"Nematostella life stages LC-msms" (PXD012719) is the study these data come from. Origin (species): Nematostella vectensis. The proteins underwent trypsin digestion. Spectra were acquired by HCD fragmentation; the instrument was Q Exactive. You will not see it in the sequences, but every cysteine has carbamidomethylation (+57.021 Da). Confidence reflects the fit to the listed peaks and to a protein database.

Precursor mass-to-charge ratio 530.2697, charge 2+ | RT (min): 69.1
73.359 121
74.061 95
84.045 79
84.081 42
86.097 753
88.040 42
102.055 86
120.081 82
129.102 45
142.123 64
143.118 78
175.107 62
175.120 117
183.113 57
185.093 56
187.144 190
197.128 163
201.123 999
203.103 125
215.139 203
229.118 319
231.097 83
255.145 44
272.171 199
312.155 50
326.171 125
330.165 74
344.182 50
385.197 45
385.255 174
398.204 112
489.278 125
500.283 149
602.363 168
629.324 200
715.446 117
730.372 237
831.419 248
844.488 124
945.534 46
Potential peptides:
1. DLTTEDIPR (confidence 99%)
Modified residues: none
Calculated monoisotopic mass: 1058.5244 Da
Cleavages seen: 7 of 8
Protein match: Vitellogenin (NEMVEDRAFT_v1g205229, A7S177)
Protein's organism: Nematostella vectensis
Observed mass: 1058.525 Da
Termini: one end was not made by the enzyme
Ion assignments:
73.359 121 none
74.061 95 imm. T
84.045 79 imm. E-H2O
84.081 42 none
86.097 753 imm. L/I
88.040 42 a1
102.055 86 imm. E
120.081 82 none
129.102 45 none
142.123 64 none
143.118 78 none
175.107 62 int TT-CO
175.120 117 y1
183.113 57 none
185.093 56 int TT-H2O
187.144 190 int LT-CO
197.128 163 int LT-H2O
201.123 999 a2
203.103 125 int TT
215.139 203 int LT
229.118 319 b2
231.097 83 int TE
255.145 44 y2-NH3
272.171 199 y2
312.155 50 b3-H2O
326.171 125 int DIP
330.165 74 b3
344.182 50 none
385.197 45 none
385.255 174 y3
398.204 112 none
489.278 125 none
500.283 149 y4
602.363 168 none
629.324 200 y5
715.446 117 none
730.372 237 y6
831.419 248 y7
844.488 124 none
945.534 46 none